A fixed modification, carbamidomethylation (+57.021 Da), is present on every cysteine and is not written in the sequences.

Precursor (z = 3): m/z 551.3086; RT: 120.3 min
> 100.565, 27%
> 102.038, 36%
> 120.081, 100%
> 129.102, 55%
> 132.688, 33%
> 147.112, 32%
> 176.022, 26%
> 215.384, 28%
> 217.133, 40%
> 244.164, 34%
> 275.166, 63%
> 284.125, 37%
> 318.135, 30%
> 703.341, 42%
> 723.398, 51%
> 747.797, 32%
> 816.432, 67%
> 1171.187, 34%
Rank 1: KMVNTELLPADPVPK
Reliability: 0.90
Mods: none
Chemical formula: C74H126N18O22S
Calculated mass: 1650.9015 Da
Explained intensity: 41%
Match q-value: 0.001
Source protein: Plastidal glycolate/glycerate translocator 1, chloroplastic (LOC112288579, A0A2K1L8E5)
Precursor neutral mass: 1650.904 Da
Labelled peaks: 129.102 -> y1-H2O, 147.112 -> y1, 244.164 -> y2, 284.125 -> internal-PAD, 703.341 -> b6, 723.398 -> y7, 816.432 -> b7

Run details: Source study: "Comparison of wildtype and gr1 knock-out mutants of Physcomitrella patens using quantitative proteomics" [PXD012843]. The sample comes from Physcomitrium patens. Sample conditions: material: protonema; treatment: high light; time: 1 h; mixed genotypes: wild type background (plastid roGFP2 sensor line) and gr1 knockout. Digestion was done with trypsin. For these measurements the instrument was Q Exactive and fragmentation was done by HCD.